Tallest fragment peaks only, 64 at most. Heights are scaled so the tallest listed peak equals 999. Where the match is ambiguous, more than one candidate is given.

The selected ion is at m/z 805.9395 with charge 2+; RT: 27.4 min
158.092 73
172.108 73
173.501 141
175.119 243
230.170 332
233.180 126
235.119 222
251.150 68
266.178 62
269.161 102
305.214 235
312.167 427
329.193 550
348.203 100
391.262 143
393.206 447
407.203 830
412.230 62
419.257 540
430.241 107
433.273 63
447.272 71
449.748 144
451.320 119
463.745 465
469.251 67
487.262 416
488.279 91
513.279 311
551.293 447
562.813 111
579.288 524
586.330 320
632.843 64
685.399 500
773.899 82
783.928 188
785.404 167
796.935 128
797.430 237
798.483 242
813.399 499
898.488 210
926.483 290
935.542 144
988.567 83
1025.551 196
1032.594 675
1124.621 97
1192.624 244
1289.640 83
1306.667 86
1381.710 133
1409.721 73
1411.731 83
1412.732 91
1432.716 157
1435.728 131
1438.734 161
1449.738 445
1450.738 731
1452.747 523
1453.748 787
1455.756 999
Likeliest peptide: (tmtpro)-NC(cam)PHIVVGTPGR
ID confidence: confident
Mods: a TMTpro tag on the N-terminus and carbamidomethylation on C2 | Chemical formula: C63[13C]7H116N20[15N]2O19S | Calculated mass: 1609.8683 Da | Explained intensity: 53% | Cleavages seen: 10 of 11 | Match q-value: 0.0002 | From protein: Spliceosome RNA helicase Ddx39b (Ddx39b, Q63413) | Residues: 164-175 | Measured neutral mass: 1609.864 Da | Residues the ladder does not order: P10-G11
Interpreted peaks: 175.119 (y1 +R) | 329.193 (y3 +PG) | 430.241 (y4 +T) | 487.262 (y5 +G) | 586.330 (y6 +V) | 685.399 (y7 +V) | 798.483 (y8 +I) | 935.542 (y9 +H) | 1032.594 (y10 +P) | 1192.624 (y11 +C(cam)) | 419.257 (b1 +(tmtpro)-N) | 579.288 (b2 +C(cam)) | 813.399 (b4 +PH) | 926.483 (b5 +I) | 1025.551 (b6 +V) | 513.279 (b6^2) | 1124.621 (b7 +V) | 562.813 (b7^2) | 158.092 (y1-NH3) | 312.167 (y3-NH3) | 412.230 (y4-H2O) | 469.251 (y5-H2O) | 632.843 (b9-H2O^2) | 391.262 (a1) | 551.293 (a2) | 785.404 (a4) | 898.488 (a5) | 796.935 (prec-H2O^2) | 797.430 (prec-NH3^2) | 235.119 (int PH) | 251.150 (int HI) | 348.203 (int PHI) | 447.272 (int PHIV) | 305.214 (intact tag)

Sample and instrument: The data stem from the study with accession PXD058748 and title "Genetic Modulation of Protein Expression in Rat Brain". The sample originates from Rattus norvegicus. Conditions of this sample: material: whole brain. The sample was digested using trypsin. Fragmentation was carried out by HCD, with Orbitrap Fusion as the instrument.